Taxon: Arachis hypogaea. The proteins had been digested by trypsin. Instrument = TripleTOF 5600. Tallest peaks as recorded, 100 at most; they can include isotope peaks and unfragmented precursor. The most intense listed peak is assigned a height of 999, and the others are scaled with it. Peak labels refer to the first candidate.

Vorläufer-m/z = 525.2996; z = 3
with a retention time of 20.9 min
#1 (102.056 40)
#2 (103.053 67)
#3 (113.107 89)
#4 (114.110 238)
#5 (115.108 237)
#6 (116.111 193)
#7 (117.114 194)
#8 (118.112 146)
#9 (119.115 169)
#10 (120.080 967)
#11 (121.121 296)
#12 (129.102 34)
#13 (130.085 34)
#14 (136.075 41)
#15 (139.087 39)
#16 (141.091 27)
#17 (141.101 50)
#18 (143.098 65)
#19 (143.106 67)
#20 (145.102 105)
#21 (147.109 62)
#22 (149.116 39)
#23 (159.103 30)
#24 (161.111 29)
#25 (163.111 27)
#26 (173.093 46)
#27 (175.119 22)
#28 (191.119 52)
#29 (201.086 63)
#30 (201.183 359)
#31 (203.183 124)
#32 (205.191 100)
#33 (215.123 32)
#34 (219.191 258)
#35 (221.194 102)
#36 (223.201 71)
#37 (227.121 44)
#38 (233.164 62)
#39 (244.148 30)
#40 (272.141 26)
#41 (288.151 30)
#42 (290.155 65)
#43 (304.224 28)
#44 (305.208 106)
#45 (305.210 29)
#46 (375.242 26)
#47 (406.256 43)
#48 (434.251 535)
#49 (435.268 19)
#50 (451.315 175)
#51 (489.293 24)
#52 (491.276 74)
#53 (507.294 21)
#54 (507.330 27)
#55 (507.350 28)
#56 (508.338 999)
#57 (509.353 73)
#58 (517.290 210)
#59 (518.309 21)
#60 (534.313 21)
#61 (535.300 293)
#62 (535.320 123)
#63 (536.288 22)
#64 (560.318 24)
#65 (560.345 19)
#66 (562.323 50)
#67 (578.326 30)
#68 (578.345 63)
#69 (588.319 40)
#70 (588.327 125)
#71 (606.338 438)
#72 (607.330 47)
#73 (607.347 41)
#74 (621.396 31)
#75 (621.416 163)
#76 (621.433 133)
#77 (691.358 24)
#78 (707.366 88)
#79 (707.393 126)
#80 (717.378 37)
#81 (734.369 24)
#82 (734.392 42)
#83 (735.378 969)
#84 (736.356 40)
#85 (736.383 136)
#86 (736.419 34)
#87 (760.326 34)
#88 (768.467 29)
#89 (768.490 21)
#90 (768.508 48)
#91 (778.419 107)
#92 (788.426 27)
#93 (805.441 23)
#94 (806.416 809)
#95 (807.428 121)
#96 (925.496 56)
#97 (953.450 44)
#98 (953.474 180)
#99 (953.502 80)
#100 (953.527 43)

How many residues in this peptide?
Number of residues: 9.

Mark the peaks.
y1 451.315
y2 508.338
y3 621.416
y4 768.490
b1 434.251
b2 535.300
b3 606.338
b4 735.378
b5 806.416
b6 953.474
b2-H2O 517.290
b3-H2O 588.327
a1 406.256
a3 578.345
a4 707.393
a5 778.419
a6 925.496
int. TA 173.093
int. AE 201.086
imm. E 102.056
cleaved tag 305.210
reporter ion 113.107
reporter ion 114.110
reporter ion 115.108
reporter ion 116.111
reporter ion 117.114
reporter ion 118.112
reporter ion 119.115
reporter ion 121.121
b3 13C 607.330
b3 13C 607.347
b4 13C 736.383
b5 13C 807.428

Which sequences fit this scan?
#1 [iTRAQ8plex]-ETAEAFLGK[iTRAQ8plex] (0.99)

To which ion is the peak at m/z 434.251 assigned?
That's b1 at m/z 434.251, in other words the first residue (E), charge 1+.

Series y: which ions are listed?
y1, y2, y3 and y4.

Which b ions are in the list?
b1, b2, b3, b4, b5 and b6.